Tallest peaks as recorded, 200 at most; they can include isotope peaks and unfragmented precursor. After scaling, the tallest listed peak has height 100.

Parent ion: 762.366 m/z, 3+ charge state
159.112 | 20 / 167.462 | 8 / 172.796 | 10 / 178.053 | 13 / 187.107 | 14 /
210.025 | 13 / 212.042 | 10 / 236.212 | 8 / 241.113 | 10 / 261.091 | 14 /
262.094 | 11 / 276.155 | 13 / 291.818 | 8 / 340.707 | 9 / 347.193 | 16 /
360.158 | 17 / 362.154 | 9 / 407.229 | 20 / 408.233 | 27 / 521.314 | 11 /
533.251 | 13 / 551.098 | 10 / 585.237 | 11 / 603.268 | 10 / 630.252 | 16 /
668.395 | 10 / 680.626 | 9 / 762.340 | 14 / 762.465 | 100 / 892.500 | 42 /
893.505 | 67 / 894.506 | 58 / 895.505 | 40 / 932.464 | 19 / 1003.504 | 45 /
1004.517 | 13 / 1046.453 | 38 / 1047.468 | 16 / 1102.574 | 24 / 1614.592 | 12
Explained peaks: 276.16 (y2), 347.19 (y3), 533.25 (y5), 932.46 (y9), 1003.50 (y10), 1102.57 (y11), 1046.45 (b10)
Peptide: REMAETAEAGHVASLQAADAEK
Reliability: 0.90
Elemental formula: C93H153N29O36S | Share of listed intensity explained: 20% | Cleavages seen: 7 of 21 | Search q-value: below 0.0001 | Protein match: Uncharacterized protein (LtaPh_2209500, A0A640KGX4) | Protein positions: 1140-1161 | Order not fixed by the main ion series: R1-G10, S14-A17, A18-D19, E21-K22

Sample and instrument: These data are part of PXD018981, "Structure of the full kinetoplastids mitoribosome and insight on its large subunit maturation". The study's record names Leishmania tarentolae and Trypanosoma cruzi cruzi. The digesting enzyme was trypsin. Run on Q Exactive, fragmented with HCD.